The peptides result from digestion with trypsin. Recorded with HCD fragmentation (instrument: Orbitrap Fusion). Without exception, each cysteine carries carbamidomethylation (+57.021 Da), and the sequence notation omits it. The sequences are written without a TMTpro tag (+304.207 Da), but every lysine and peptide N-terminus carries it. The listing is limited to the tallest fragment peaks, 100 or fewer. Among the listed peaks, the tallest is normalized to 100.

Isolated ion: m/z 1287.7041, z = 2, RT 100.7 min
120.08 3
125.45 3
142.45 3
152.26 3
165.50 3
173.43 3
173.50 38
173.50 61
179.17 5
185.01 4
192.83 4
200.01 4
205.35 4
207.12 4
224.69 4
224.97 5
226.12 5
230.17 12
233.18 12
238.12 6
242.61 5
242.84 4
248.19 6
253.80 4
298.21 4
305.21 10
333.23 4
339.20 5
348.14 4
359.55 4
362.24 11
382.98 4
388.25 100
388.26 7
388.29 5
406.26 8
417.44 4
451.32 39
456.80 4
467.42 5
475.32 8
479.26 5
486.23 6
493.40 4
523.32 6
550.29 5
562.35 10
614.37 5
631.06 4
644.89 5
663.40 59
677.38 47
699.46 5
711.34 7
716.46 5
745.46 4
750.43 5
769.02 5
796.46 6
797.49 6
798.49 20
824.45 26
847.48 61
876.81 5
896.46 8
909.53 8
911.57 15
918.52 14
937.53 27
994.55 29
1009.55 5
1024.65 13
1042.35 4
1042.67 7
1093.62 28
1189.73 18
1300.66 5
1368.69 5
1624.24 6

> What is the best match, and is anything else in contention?
GLSDFLGVISDTFAPSPDK
Probability correct: 0.99

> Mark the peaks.
120.08 [immonium F] | 305.21 [tag ion] | 362.24 [b1] | 451.32 [y1] | 475.32 [b2] | 562.35 [b3] | 663.40 [y3] | 677.38 [b4] | 750.43 [y4] | 824.45 [b5] | 847.48 [y5] | 909.53 [a6] | 918.52 [y6] | 937.53 [b6] | 994.55 [b7] | 1093.62 [b8] | 1368.69 [y10]

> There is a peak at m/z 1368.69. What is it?
What appears at m/z 1368.69 is y10, namely the last 10 residues (SDTFAPSPDK), charge 1+.

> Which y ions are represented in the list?
y1, y3, y4, y5, y6 and y10.

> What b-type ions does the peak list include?
b1, b2, b3, b4, b5, b6, b7 and b8.